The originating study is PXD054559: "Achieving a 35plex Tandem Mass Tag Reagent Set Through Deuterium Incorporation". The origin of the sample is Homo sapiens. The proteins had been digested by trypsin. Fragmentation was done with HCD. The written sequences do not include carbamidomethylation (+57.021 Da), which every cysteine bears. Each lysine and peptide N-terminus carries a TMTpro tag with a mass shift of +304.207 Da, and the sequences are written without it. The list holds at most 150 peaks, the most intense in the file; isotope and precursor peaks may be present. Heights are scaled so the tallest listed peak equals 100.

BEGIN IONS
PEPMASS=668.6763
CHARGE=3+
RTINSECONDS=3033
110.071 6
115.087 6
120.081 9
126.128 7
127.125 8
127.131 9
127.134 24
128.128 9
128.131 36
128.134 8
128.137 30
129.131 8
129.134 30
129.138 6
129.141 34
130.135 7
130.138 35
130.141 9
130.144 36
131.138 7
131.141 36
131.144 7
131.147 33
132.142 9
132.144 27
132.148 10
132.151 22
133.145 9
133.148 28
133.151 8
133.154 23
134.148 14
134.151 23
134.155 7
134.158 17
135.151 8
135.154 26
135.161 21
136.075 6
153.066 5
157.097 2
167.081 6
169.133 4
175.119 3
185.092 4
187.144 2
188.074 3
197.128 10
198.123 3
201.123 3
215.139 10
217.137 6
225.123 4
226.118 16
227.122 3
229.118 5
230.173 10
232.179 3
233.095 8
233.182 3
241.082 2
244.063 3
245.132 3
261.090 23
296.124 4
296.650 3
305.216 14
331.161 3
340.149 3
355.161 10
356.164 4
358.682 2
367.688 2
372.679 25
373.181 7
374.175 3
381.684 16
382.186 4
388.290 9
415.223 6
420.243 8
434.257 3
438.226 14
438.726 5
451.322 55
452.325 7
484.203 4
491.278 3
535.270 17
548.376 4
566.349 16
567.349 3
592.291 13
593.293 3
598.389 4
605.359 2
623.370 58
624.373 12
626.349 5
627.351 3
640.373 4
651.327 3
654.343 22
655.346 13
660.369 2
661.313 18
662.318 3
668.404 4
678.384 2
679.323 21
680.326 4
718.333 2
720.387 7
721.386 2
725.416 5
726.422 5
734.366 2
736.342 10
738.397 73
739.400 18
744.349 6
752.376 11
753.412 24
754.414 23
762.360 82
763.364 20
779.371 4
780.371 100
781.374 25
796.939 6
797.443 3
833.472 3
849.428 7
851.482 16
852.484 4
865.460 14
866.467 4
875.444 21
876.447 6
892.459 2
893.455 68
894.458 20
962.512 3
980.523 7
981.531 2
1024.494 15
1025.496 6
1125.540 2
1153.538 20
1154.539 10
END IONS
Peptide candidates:
1. DDGSTLMEIDGDK (99%)
Modified residues: only the fixed ones
Molecular formula: C71[13C]14H140N16[15N]4O32S
Monoisotopic mass: 2003.0014 Da
Mass error: +2.8 ppm
Matched intensity: 81%
Bond coverage: 12 of 12
From protein: Actin-like protein 6A (ACTL6A, O96019)
Species: Homo sapiens
Peak annotations: 451.322: y1 +K; 566.349: y2 +D; 623.370: y3 +G; 738.397: y4 +D; 851.482: y5 +I; 980.523: y6 +E; 420.243: b1 +D; 535.270: b2 +D; 592.291: b3 +G; 679.323: b4 +S; 780.371: b5 +T; 893.455: b6 +L; 1024.494: b7 +M; 1153.538: b8 +E; 605.359: y3-H2O; 720.387: y4-H2O; 833.472: y5-H2O; 962.512: y6-H2O; 654.343: y9-H2O^2; 661.313: b4-H2O; 762.360: b5-H2O; 875.444: b6-H2O; 651.327: a4; 752.376: a5; 865.460: a6; 1125.540: a8; 187.144: int TL-CO; 197.128: int TL-H2O; 201.123: int ID-CO; 215.139: int TL; 217.137: int LM-CO; 229.118: int ID; 233.095: int ME-CO; 245.132: int LM; 261.090: int ME; 356.164: int LME-H2O; 374.175: int LME; 305.216: whole tag; 126.128: reporter; 127.125: reporter; 127.131: reporter; 127.134: reporter; 128.128: reporter; 128.131: reporter; 128.134: reporter; 128.137: reporter; 129.131: reporter; 129.134: reporter; 129.138: reporter; 129.141: reporter; 130.135: reporter; 130.138: reporter; 130.141: reporter; 130.144: reporter; 131.138: reporter; 131.141: reporter; 131.144: reporter; 131.147: reporter; 132.142: reporter; 132.144: reporter; 132.148: reporter; 132.151: reporter; 133.145: reporter; 133.148: reporter; 133.151: reporter; 133.154: reporter; 134.148: reporter; 134.151: reporter; 134.155: reporter; 134.158: reporter; 135.151: reporter; 135.154: reporter; 135.161: reporter; 452.325: y1 13C; 567.349: y2 13C; 593.293: b3 13C; 624.373: y3 13C; 662.318: b4-H2O 13C; 680.326: b4 13C; 721.386: y4-H2O 13C; 739.400: y4 13C; 763.364: b5-H2O 13C; 781.374: b5 13C; 852.484: y5 13C; 866.467: a6 13C; 876.447: b6-H2O 13C; 894.458: b6 13C; 981.531: y6 13C; 1025.496: b7 13C; 1154.539: b8 13C